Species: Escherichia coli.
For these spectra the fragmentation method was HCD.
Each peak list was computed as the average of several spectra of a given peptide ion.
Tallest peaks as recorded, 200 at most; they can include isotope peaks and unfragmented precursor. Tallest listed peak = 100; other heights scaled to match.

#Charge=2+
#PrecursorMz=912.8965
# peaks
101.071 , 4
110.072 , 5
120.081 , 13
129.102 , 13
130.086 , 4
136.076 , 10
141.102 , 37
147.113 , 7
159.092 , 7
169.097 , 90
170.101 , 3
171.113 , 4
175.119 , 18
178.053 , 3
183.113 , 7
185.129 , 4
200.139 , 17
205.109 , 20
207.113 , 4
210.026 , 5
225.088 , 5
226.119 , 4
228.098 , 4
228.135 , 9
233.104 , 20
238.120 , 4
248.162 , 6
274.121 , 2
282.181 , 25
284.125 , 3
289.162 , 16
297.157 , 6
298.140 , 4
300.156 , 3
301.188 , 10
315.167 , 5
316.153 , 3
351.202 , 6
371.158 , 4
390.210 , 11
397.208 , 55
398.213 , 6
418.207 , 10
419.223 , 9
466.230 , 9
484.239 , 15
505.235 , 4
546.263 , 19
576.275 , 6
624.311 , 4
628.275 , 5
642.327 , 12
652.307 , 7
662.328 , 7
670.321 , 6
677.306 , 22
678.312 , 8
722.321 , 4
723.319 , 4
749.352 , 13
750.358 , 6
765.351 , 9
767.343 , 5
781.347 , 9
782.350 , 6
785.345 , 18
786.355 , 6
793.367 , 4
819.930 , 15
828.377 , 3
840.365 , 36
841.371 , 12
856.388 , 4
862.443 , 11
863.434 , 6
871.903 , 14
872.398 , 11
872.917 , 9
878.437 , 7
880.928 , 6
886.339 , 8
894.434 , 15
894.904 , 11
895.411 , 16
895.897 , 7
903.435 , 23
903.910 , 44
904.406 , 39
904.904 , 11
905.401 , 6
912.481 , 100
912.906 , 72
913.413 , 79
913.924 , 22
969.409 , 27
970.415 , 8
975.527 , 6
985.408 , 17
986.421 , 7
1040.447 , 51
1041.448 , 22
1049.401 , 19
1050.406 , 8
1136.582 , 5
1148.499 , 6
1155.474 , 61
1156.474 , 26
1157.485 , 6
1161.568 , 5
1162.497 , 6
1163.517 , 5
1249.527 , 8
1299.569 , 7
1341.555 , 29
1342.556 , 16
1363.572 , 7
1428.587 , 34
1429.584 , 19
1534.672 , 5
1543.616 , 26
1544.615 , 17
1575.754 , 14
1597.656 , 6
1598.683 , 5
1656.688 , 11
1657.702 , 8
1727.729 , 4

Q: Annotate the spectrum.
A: 175.119 y1 +R, 289.162 y2 +N, 418.207 y3 +E, 546.263 y4 +Q, 677.306 y5 +M, 840.365 y6 +Y, 969.409 y7 +E, 1040.447 y8 +A, 1155.474 y9 +D, 1341.555 y10 +W, 1428.587 y11 +S, 1543.616 y12 +D, 1656.688 y13 +L, 1727.729 y14 +A, 169.097 b2 +PA, 282.181 b3 +L, 397.208 b4 +D, 484.239 b5 +S, 670.321 b6 +W, 785.345 b7 +D, 856.388 b8 +A, 1148.499 b10 +EY, 466.230 b5-18, 652.307 b6-18, 767.343 b7-18, 141.102 a2, 642.327 a6, 912.906 p^2, 185.129 int(AL), 274.121 int(SW), 298.140 int(LDS-18), 300.156 int(ALD), 316.153 int(LDS), 101.071 imm. Q, 136.076 imm. Y, 159.092 imm. W, 170.101 b2 M+1, 398.213 b4 M+1, 678.312 y5 M+1, 786.355 b7 M+1, 841.371 y6 M+1, 913.413 p^2 M+1, 913.924 p^2 M+2, 970.415 y7 M+1, 1041.448 y8 M+1, 1156.474 y9 M+1, 1157.485 y9 M+2, 1342.556 y10 M+1, 1429.584 y11 M+1, 1544.615 y12 M+1, 1657.702 y13 M+1

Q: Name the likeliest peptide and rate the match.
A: PALDSWDAEYMQENR [0.99]